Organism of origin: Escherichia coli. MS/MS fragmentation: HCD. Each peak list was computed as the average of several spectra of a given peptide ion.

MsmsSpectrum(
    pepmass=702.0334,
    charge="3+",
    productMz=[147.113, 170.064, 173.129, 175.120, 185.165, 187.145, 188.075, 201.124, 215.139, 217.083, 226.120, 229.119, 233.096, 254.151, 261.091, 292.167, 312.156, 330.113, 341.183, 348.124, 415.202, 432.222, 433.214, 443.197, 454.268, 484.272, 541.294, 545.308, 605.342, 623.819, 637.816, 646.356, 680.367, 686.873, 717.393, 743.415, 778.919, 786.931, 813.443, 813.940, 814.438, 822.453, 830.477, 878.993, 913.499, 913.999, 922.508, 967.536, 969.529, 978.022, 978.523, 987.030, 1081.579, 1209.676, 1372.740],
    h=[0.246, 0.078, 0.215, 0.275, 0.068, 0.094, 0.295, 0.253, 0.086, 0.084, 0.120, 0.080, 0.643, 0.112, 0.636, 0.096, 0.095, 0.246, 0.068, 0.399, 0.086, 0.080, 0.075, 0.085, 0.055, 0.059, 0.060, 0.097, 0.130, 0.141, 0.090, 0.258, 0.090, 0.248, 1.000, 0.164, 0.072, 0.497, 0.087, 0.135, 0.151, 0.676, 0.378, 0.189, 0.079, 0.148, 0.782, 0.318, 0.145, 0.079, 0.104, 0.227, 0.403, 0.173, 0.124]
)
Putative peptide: MESLASLYKNHIATLQER (0.99)
Formula: C91H150N26O29S | Explained intensity: 84% | Protein: Xaa-Pro dipeptidase (pepQ, P21165) | Residues: 1-18 | Organism: Escherichia coli | Order taken from the database: Q16-E17
What each peak is: 173.129: int. SL-CO; 175.120: y(1); 187.145: int. TL-CO; 201.124: int. SL; 215.139: int. TL; 217.083: int. ES; 233.096: a(2); 261.091: b(2); 292.167: int. YK; 330.113: b(3)-H2O; 348.124: b(3); 432.222: y(3); 443.197: b(4)-H2O; 484.272: y(8)++; 541.294: y(9)++; 545.308: y(4); 605.342: y(10)++; 637.816: b(11)++; 646.356: y(5); 686.873: y(11)++; 717.393: y(6); 743.415: y(12)++; 786.931: y(13)++; 813.443: y(7)-NH3; 813.940: y(14)-NH3++; 814.438: y(14)-NH3++ iso1; 822.453: y(14)++; 830.477: y(7); 878.993: y(15)++; 913.499: y(16)-H2O++; 913.999: y(16)-NH3++; 922.508: y(16)++; 967.536: y(8); 978.022: y(17)-H2O++; 978.523: y(17)-NH3++; 987.030: y(17)++; 1081.579: y(9); 1209.676: y(10); 1372.740: y(11)